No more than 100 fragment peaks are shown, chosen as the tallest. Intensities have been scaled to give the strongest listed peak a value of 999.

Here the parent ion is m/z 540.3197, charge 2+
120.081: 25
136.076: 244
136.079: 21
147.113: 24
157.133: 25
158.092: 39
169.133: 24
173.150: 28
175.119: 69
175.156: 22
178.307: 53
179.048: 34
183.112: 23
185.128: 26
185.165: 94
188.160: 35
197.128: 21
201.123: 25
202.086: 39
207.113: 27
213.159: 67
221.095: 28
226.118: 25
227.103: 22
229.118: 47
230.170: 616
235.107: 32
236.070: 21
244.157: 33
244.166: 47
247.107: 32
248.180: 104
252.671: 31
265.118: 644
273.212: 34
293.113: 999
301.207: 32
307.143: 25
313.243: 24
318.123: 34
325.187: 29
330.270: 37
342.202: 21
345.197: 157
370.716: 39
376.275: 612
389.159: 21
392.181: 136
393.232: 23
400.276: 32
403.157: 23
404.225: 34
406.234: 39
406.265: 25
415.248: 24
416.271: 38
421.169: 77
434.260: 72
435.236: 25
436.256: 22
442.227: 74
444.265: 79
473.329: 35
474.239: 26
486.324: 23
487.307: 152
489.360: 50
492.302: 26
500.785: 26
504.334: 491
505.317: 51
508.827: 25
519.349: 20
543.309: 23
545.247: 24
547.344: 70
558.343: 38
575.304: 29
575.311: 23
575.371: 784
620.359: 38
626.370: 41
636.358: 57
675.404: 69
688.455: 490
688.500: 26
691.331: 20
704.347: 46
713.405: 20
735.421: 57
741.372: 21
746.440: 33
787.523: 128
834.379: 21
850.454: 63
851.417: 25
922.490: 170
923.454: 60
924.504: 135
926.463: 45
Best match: YEVLAQK[TMT6plex]
Certainty: firm
Calculated mass: 1078.6226 Da; Matched intensity: 64%; Bonds covered: 5 of 6; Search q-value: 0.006; From protein: Keratin, type I cytoskeletal 20 (Krt20, Q9D312); Neutral mass: 1078.625 Da; Residues the ladder does not order: Y1-E2
Identified fragments: 136.076 imm. Y, 157.133 internal-LA-CO, 185.128 internal-LA, 185.165 internal-VL-CO, 201.123 internal-EV-CO, 213.159 internal-VL, 229.118 internal-EV, 230.170 tag ion, 265.118 a2, 293.113 b2, 342.202 internal-EVL, 376.275 y1, 392.181 b3, 486.324 y2-H2O, 487.307 y2-NH3, 504.334 y2, 558.343 y3-NH3, 575.371 y3, 688.455 y4, 787.523 y5

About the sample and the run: Origin (species): Mus musculus. The sample: material: jejunal tissue. Digestion: trypsin. Instrument used: Orbitrap Fusion Lumos. Fragmentation used: HCD.